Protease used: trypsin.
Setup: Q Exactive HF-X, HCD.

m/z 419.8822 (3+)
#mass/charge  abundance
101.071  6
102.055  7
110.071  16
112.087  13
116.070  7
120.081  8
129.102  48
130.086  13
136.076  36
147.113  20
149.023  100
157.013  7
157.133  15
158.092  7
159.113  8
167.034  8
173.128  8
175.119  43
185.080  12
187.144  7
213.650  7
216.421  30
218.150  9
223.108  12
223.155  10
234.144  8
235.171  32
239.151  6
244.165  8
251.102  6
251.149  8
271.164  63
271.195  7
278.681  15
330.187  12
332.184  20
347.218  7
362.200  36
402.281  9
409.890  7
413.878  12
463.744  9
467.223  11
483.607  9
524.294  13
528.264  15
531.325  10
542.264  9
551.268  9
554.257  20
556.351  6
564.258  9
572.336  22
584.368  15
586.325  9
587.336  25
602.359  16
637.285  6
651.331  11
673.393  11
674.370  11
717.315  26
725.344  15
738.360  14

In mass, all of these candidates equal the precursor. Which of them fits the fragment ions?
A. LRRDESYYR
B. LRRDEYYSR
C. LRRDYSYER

Candidate C.

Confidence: very high
Fragment matches:
mz,ion
102.055,imm(E)
112.087,imm(R-NH3)
136.076,imm(Y)
158.092,y1-NH3
175.119,y1
213.650,b3 2+
271.164,b4 2+
413.878,precursor-H2O 3+
467.223,y3
524.294,b4-NH3
542.264,b8 2+
554.257,y4
717.315,y5